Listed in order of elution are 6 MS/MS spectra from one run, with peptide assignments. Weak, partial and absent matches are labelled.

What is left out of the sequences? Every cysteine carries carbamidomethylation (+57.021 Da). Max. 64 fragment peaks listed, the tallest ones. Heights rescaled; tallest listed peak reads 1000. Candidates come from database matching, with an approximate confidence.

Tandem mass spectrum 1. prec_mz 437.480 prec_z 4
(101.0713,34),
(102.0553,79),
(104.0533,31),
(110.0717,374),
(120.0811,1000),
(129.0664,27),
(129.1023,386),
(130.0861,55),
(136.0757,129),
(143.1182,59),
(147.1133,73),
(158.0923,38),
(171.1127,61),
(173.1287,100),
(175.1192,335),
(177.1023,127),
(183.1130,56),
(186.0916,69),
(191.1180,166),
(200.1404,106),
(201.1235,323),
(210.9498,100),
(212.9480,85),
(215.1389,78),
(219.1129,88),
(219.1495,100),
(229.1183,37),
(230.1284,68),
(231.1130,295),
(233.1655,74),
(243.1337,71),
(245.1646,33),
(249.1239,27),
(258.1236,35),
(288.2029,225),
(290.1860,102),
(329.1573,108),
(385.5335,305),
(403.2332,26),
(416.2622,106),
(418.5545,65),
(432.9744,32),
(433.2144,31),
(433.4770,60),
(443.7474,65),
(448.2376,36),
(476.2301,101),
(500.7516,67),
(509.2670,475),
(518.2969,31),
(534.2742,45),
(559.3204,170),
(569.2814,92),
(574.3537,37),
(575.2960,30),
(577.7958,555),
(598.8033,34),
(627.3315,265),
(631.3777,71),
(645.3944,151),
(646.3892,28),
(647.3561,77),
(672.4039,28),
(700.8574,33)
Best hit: QFAFVHMRENAGALR (90%)
Formula: C77H119N25O20S
Protein's organism: Homo sapiens
Neutral mass: 1745.891 Da
Order not fixed by the main ion series: Q1-F4, H6-M7, R8-A11, G12-A13
Identified fragments:
(101.0713,34) (a1),
(102.0553,79) (imm. E),
(104.0533,31) (imm. M),
(110.0717,374) (imm. H),
(120.0811,1000) (imm. F),
(129.0664,27) (AG internal),
(129.1023,386) (?),
(130.0861,55) (?),
(136.0757,129) (?),
(143.1182,59) (?),
(147.1133,73) (?),
(158.0923,38) (y1-17),
(171.1127,61) (?),
(173.1287,100) (?),
(175.1192,335) (y1),
(177.1023,127) (?),
(183.1130,56) (?),
(186.0916,69) (?),
(191.1180,166) (FA-28 internal),
(200.1404,106) (?),
(201.1235,323) (?),
(210.9498,100) (?),
(212.9480,85) (?),
(215.1389,78) (?),
(219.1129,88) (FA internal),
(219.1495,100) (?),
(229.1183,37) (?),
(230.1284,68) (?),
(231.1130,295) (?),
(233.1655,74) (?),
(243.1337,71) (?),
(245.1646,33) (?),
(249.1239,27) (?),
(258.1236,35) (b2-18),
(288.2029,225) (y2),
(290.1860,102) (?),
(329.1573,108) (b3-18),
(385.5335,305) (y10^3),
(403.2332,26) (?),
(416.2622,106) (y4),
(418.5545,65) (y11^3),
(432.9744,32) (precursor-18^4),
(433.2144,31) (?),
(433.4770,60) (?),
(443.7474,65) (y8^2),
(448.2376,36) (?),
(476.2301,101) (b4-18),
(500.7516,67) (?),
(509.2670,475) (?),
(518.2969,31) (?),
(534.2742,45) (?),
(559.3204,170) (?),
(569.2814,92) (y10-17^2),
(574.3537,37) (?),
(575.2960,30) (b5-18),
(577.7958,555) (y10^2),
(598.8033,34) (?),
(627.3315,265) (y11^2),
(631.3777,71) (?),
(645.3944,151) (?),
(646.3892,28) (?),
(647.3561,77) (?),
(672.4039,28) (?),
(700.8574,33) (?)

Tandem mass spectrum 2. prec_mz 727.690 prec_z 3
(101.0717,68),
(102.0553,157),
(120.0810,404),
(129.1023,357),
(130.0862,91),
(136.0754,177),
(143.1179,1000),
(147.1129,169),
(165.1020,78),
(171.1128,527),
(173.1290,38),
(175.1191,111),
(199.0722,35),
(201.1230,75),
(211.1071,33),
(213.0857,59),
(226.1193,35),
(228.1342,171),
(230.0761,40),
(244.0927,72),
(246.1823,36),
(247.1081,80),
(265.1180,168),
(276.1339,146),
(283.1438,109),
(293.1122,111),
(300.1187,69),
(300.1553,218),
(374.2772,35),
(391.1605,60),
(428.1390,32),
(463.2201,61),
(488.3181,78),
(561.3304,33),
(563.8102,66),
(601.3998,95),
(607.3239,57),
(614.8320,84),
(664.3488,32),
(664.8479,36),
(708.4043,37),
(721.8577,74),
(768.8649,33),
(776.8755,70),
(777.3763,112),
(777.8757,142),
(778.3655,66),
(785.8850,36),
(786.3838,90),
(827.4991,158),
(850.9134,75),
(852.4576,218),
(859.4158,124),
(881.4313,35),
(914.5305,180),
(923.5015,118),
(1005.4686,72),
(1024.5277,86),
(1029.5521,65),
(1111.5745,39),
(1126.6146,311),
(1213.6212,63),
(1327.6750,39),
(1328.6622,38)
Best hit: AVEYFQDNSPDSPELNKVK picked at isotope +1 (90%)
Formula: C96H146N24O34
Protein's organism: Homo sapiens
Neutral mass: 2180.048 Da (M+1 peak)
Order not fixed by the main ion series: A1-V2, P13-E14
Identified fragments:
(101.0717,68) (imm. Q),
(102.0553,157) (imm. E),
(120.0810,404) (imm. F),
(129.1023,357) (y1-18),
(130.0862,91) (y1-17),
(136.0754,177) (imm. Y),
(143.1179,1000) (a2),
(147.1129,169) (y1),
(165.1020,78) (?),
(171.1128,527) (b2),
(173.1290,38) (?),
(175.1191,111) (?),
(199.0722,35) (?),
(201.1230,75) (?),
(211.1071,33) (?),
(213.0857,59) (PD internal),
(226.1193,35) (?),
(228.1342,171) (LN internal),
(230.0761,40) (DN internal),
(244.0927,72) (QD internal),
(246.1823,36) (y2),
(247.1081,80) (?),
(265.1180,168) (EY-28 internal),
(276.1339,146) (FQ internal),
(283.1438,109) (?),
(293.1122,111) (EY internal),
(300.1187,69) (SPD internal),
(300.1553,218) (b3),
(374.2772,35) (y3),
(391.1605,60) (FQD internal),
(428.1390,32) (?),
(463.2201,61) (b4),
(488.3181,78) (y4),
(561.3304,33) (?),
(563.8102,66) (y10^2),
(601.3998,95) (y5),
(607.3239,57) (y11^2),
(614.8320,84) (?),
(664.3488,32) (y12^2),
(664.8479,36) (y12^2 13C),
(708.4043,37) (?),
(721.8577,74) (y13^2),
(768.8649,33) (?),
(776.8755,70) (y14-18^2),
(777.3763,112) (y14-17^2),
(777.8757,142) (y14-17^2 13C),
(778.3655,66) (?),
(785.8850,36) (y14^2),
(786.3838,90) (y14^2 13C),
(827.4991,158) (y7),
(850.9134,75) (y15-17^2),
(852.4576,218) (?),
(859.4158,124) (y15^2),
(881.4313,35) (?),
(914.5305,180) (y8),
(923.5015,118) (?),
(1005.4686,72) (y17^2),
(1024.5277,86) (?),
(1029.5521,65) (y9),
(1111.5745,39) (?),
(1126.6146,311) (y10),
(1213.6212,63) (y11),
(1327.6750,39) (y12),
(1328.6622,38) (?)

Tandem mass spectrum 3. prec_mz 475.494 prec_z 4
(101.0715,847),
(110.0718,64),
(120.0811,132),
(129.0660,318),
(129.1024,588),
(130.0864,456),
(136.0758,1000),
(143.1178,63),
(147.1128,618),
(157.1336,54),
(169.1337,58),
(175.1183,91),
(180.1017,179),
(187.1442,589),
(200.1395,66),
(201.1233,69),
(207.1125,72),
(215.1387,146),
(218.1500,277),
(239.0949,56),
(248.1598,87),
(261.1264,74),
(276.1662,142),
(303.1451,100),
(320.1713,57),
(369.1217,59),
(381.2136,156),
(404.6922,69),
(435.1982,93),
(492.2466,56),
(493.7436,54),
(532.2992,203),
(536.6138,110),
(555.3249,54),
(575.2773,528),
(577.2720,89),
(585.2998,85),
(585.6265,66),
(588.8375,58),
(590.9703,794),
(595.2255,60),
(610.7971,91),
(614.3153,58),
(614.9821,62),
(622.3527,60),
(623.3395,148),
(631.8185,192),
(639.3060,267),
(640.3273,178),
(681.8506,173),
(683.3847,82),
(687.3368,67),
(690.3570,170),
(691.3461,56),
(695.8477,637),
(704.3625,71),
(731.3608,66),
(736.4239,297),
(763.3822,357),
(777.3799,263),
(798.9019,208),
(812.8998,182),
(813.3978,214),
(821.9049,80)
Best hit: GAYRDCLGRLDLQYAK (99%)
Formula: C82H131N25O25S
Protein's organism: Homo sapiens
Neutral mass: 1897.947 Da
Order not fixed by the main ion series: G1-A2, R4-C6, G8-D11
Identified fragments:
(101.0715,847) (a2),
(110.0718,64) (?),
(120.0811,132) (?),
(129.0660,318) (b2),
(129.1024,588) (y1-18),
(130.0864,456) (y1-17),
(136.0758,1000) (imm. Y),
(143.1178,63) (?),
(147.1128,618) (y1),
(157.1336,54) (?),
(169.1337,58) (?),
(175.1183,91) (?),
(180.1017,179) (?),
(187.1442,589) (?),
(200.1395,66) (y2-18),
(201.1233,69) (y2-17),
(207.1125,72) (?),
(215.1387,146) (?),
(218.1500,277) (y2),
(239.0949,56) (?),
(248.1598,87) (?),
(261.1264,74) (?),
(276.1662,142) (?),
(303.1451,100) (?),
(320.1713,57) (YR internal),
(369.1217,59) (?),
(381.2136,156) (y3),
(404.6922,69) (?),
(435.1982,93) (YRD internal),
(492.2466,56) (y4-17),
(493.7436,54) (?),
(532.2992,203) (y9^2),
(536.6138,110) (y13^3),
(555.3249,54) (?),
(575.2773,528) (?),
(577.2720,89) (?),
(585.2998,85) (?),
(585.6265,66) (?),
(588.8375,58) (y10^2),
(590.9703,794) (y14^3),
(595.2255,60) (YRDC internal),
(610.7971,91) (?),
(614.3153,58) (?),
(614.9821,62) (?),
(622.3527,60) (y5),
(623.3395,148) (?),
(631.8185,192) (?),
(639.3060,267) (b11^2),
(640.3273,178) (?),
(681.8506,173) (?),
(683.3847,82) (?),
(687.3368,67) (b12-17^2),
(690.3570,170) (?),
(691.3461,56) (?),
(695.8477,637) (b12^2),
(704.3625,71) (?),
(731.3608,66) (?),
(736.4239,297) (?),
(763.3822,357) (?),
(777.3799,263) (?),
(798.9019,208) (?),
(812.8998,182) (?),
(813.3978,214) (?),
(821.9049,80) (?)

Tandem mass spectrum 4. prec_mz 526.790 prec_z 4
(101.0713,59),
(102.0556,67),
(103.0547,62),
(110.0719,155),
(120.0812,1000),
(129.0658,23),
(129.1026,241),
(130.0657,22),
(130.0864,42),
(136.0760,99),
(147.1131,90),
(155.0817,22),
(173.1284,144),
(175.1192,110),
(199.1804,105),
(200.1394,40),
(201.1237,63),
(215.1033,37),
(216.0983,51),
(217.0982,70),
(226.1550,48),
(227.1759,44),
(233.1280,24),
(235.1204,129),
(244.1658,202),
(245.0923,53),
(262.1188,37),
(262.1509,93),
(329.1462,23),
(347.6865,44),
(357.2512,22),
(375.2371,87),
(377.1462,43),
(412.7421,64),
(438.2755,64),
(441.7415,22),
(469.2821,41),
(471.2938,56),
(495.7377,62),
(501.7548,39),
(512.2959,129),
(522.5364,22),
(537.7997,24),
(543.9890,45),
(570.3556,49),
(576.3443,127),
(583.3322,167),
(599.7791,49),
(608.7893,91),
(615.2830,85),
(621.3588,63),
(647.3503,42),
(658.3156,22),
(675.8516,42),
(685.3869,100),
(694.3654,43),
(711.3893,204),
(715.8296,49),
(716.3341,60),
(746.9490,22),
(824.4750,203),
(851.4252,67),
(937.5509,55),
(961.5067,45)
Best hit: FNDPHVKTNLLLQAHLSR picked at isotope +1 (75%); or FNDPHVKTN(deam)LLLQAHLSR (15%)
Protein's organism: Homo sapiens
Neutral mass: 2103.131 Da (M+1 peak)
Identified fragments (best match):
(101.0713,59) (imm. Q),
(102.0556,67) (?),
(103.0547,62) (?),
(110.0719,155) (imm. H),
(120.0812,1000) (imm. F),
(129.0658,23) (?),
(129.1026,241) (?),
(130.0657,22) (?),
(130.0864,42) (?),
(136.0760,99) (?),
(147.1131,90) (?),
(155.0817,22) (?),
(173.1284,144) (LS-28 internal),
(175.1192,110) (y1),
(199.1804,105) (LL-28 internal),
(200.1394,40) (?),
(201.1237,63) (LS internal),
(215.1033,37) (?),
(216.0983,51) (TN internal),
(217.0982,70) (?),
(226.1550,48) (?),
(227.1759,44) (LL internal),
(233.1280,24) (?),
(235.1204,129) (PH internal),
(244.1658,202) (?),
(245.0923,53) (b2-17),
(262.1188,37) (b2),
(262.1509,93) (y2),
(329.1462,23) (?),
(347.6865,44) (y6-17^2),
(357.2512,22) (?),
(375.2371,87) (y3),
(377.1462,43) (b3),
(412.7421,64) (y7^2),
(438.2755,64) (?),
(441.7415,22) (?),
(469.2821,41) (y8^2),
(471.2938,56) (?),
(495.7377,62) (?),
(501.7548,39) (?),
(512.2959,129) (y4),
(522.5364,22) (?),
(537.7997,24) (?),
(543.9890,45) (y14^3),
(570.3556,49) (?),
(576.3443,127) (y15^3),
(583.3322,167) (y5),
(599.7791,49) (?),
(608.7893,91) (?),
(615.2830,85) (?),
(621.3588,63) (?),
(647.3503,42) (?),
(658.3156,22) (?),
(675.8516,42) (?),
(685.3869,100) (?),
(694.3654,43) (y6-17),
(711.3893,204) (y6),
(715.8296,49) (?),
(716.3341,60) (?),
(746.9490,22) (y13^2),
(824.4750,203) (y7),
(851.4252,67) (?),
(937.5509,55) (y8),
(961.5067,45) (?)

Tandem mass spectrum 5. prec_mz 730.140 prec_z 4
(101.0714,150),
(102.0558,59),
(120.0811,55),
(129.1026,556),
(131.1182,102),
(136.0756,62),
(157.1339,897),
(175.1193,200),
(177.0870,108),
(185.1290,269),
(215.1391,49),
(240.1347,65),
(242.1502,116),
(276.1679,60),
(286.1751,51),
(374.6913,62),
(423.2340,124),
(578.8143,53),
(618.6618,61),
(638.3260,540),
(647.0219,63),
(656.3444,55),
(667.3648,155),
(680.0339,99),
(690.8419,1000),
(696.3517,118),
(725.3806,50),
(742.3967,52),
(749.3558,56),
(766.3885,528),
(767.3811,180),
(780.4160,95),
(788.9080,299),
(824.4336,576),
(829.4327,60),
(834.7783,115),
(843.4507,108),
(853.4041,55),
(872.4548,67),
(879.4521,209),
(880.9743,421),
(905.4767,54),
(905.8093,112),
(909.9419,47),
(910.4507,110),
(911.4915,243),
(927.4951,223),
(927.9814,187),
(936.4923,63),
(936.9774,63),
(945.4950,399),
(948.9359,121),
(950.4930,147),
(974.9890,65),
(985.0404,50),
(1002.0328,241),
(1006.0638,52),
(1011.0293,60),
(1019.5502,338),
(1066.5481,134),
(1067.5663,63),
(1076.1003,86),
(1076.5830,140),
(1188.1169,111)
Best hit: ALTEKN(deam)KELEIAQDRNIAIQSQFTR (80%); or ALTEKNKELEIAQDRNIAIQSQFTR picked at isotope +1 (15%)
Either deamidation, or the instrument picked a heavier isotope.
Protein's organism: Homo sapiens
Neutral mass: 2916.531 Da
Identified fragments (best match):
(101.0714,150) (imm. Q),
(102.0558,59) (imm. E),
(120.0811,55) (imm. F),
(129.1026,556) (?),
(131.1182,102) (?),
(136.0756,62) (?),
(157.1339,897) (a2),
(175.1193,200) (y1),
(177.0870,108) (?),
(185.1290,269) (b2),
(215.1391,49) (LT internal),
(240.1347,65) (?),
(242.1502,116) (IQ internal),
(276.1679,60) (y2),
(286.1751,51) (b3),
(374.6913,62) (y6-18^2),
(423.2340,124) (y3),
(578.8143,53) (?),
(618.6618,61) (?),
(638.3260,540) (y5),
(647.0219,63) (?),
(656.3444,55) (?),
(667.3648,155) (y11^2),
(680.0339,99) (?),
(690.8419,1000) (?),
(696.3517,118) (?),
(725.3806,50) (?),
(742.3967,52) (?),
(749.3558,56) (y6-17),
(766.3885,528) (y6),
(767.3811,180) (?),
(780.4160,95) (?),
(788.9080,299) (y13^2),
(824.4336,576) (y14^2),
(829.4327,60) (?),
(834.7783,115) (?),
(843.4507,108) (?),
(853.4041,55) (?),
(872.4548,67) (y15-17^2),
(879.4521,209) (y7),
(880.9743,421) (y15^2),
(905.4767,54) (?),
(905.8093,112) (?),
(909.9419,47) (?),
(910.4507,110) (?),
(911.4915,243) (?),
(927.4951,223) (?),
(927.9814,187) (b16^2),
(936.4923,63) (y16-18^2),
(936.9774,63) (y16-17^2),
(945.4950,399) (y16^2),
(948.9359,121) (?),
(950.4930,147) (y8),
(974.9890,65) (?),
(985.0404,50) (?),
(1002.0328,241) (y17^2),
(1006.0638,52) (?),
(1011.0293,60) (b18-18^2),
(1019.5502,338) (?),
(1066.5481,134) (y18^2),
(1067.5663,63) (b19-18^2),
(1076.1003,86) (?),
(1076.5830,140) (b19^2),
(1188.1169,111) (y20^2)

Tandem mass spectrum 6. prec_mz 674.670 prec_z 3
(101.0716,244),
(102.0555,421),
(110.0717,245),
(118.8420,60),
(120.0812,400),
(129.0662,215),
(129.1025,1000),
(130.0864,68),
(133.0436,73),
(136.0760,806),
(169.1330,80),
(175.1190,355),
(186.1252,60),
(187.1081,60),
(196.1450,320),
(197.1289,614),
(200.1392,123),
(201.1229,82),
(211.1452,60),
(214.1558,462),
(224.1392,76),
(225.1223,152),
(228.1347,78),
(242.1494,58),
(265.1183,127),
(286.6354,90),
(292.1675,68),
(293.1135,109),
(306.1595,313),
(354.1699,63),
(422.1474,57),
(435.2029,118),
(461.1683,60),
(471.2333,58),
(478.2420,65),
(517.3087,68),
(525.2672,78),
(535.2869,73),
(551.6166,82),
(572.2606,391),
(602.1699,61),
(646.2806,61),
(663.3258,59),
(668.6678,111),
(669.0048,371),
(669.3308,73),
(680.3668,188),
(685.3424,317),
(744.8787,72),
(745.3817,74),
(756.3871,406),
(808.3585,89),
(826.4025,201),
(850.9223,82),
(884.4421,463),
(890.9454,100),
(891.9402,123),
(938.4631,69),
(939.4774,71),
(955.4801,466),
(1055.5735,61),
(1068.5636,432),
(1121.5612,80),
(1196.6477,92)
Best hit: QIEYEYKLAQALHEMR (90%)
Formula: C90H140N24O27S
Protein's organism: Homo sapiens
Neutral mass: 2020.988 Da
Order not fixed by the main ion series: Q1-I2
Identified fragments:
(101.0716,244) (a1),
(102.0555,421) (imm. E),
(110.0717,245) (imm. H),
(118.8420,60) (?),
(120.0812,400) (?),
(129.0662,215) (?),
(129.1025,1000) (?),
(130.0864,68) (?),
(133.0436,73) (?),
(136.0760,806) (imm. Y),
(169.1330,80) (?),
(175.1190,355) (y1),
(186.1252,60) (?),
(187.1081,60) (?),
(196.1450,320) (?),
(197.1289,614) (?),
(200.1392,123) (?),
(201.1229,82) (?),
(211.1452,60) (?),
(214.1558,462) (a2),
(224.1392,76) (b2-18),
(225.1223,152) (b2-17),
(228.1347,78) (?),
(242.1494,58) (b2),
(265.1183,127) (EY-28 internal),
(286.6354,90) (y4^2),
(292.1675,68) (YK internal),
(293.1135,109) (EY internal),
(306.1595,313) (y2),
(354.1699,63) (b3-17),
(422.1474,57) (?),
(435.2029,118) (y3),
(461.1683,60) (?),
(471.2333,58) (?),
(478.2420,65) (y8^2),
(517.3087,68) (?),
(525.2672,78) (b8-18^2),
(535.2869,73) (?),
(551.6166,82) (?),
(572.2606,391) (y4),
(602.1699,61) (?),
(646.2806,61) (b5-17),
(663.3258,59) (?),
(668.6678,111) (precursor-18^3),
(669.0048,371) (precursor-17^3),
(669.3308,73) (b11^2),
(680.3668,188) (y11^2),
(685.3424,317) (y5),
(744.8787,72) (y12^2),
(745.3817,74) (y12^2 13C),
(756.3871,406) (y6),
(808.3585,89) (b6-18),
(826.4025,201) (y13^2),
(850.9223,82) (?),
(884.4421,463) (y7),
(890.9454,100) (y14^2),
(891.9402,123) (?),
(938.4631,69) (y8-17),
(939.4774,71) (?),
(955.4801,466) (y8),
(1055.5735,61) (?),
(1068.5636,432) (y9),
(1121.5612,80) (b9-17),
(1196.6477,92) (y10)

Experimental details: Species of origin: Homo sapiens. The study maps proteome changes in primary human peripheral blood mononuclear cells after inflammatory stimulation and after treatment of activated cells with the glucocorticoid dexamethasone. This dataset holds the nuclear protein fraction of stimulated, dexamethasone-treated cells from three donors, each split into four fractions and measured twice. Sample conditions: material: peripheral blood mononuclear cells; treatment: inflammatory stimulation plus dexamethasone; extract: nuclear proteins; method: Q Exactive LC-MS/MS. The peptides result from digestion with trypsin. Dissociation method: HCD.